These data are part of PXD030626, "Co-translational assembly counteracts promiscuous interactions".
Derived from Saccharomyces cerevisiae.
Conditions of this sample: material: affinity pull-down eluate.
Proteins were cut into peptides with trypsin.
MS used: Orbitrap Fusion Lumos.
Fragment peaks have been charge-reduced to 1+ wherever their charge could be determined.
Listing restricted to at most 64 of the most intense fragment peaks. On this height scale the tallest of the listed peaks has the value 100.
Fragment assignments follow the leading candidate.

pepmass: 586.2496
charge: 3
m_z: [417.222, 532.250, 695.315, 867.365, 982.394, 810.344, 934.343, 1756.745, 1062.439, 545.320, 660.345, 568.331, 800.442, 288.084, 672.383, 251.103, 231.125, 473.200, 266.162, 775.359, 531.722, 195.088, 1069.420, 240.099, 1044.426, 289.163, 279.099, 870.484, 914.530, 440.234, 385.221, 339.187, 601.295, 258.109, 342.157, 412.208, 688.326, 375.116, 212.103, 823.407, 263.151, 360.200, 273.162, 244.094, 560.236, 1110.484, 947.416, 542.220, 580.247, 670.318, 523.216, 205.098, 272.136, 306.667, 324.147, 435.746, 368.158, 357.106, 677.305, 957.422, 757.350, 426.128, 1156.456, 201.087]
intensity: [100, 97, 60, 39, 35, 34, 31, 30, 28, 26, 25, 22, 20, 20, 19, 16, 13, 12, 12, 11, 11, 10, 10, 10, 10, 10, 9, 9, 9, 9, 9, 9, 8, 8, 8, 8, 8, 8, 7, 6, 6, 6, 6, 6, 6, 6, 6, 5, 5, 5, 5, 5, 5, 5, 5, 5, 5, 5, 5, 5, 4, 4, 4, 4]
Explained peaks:
ion	m/z
y2+	289.163
y3+	360.200
y4+	417.222
y5+	532.250
y6+	695.315
y7+	810.344
y8+	867.365
y9+	982.394
y10+	1069.420
y11+	1156.456
b2+	266.162
b5+	601.295
b6+	688.326
b7+	775.359
b9+	947.416
b10+	1062.439
b10++	531.722
y2-NH3+	272.136
y6-H2O+	677.305
b6-H2O+	670.318
b7-H2O+	757.350
b10-H2O+	1044.426
parent-H2O+++	580.247
parent+	1756.745
HG internal	195.088
GF internal	205.098
DGA internal	244.094
DY-CO internal	251.103
DY internal	279.099
N(deam)GD internal	288.084
HGF internal	342.157
SN(deam)GD internal	375.116
HGFM internal	473.200
Potential peptides:
1. KHGFMSSN(deam)GDYDGANR, probability 0.99
Formula: C72H105N23O27S
Calculated mass: 1755.7271 Da
Precursor error: -0.1 ppm
Matched intensity: 67%
Bond coverage: 11 of 15
Protein: Coatomer subunit delta (RET2, P43621)
Protein's organism: Saccharomyces cerevisiae
Precursor neutral mass: 1755.727 Da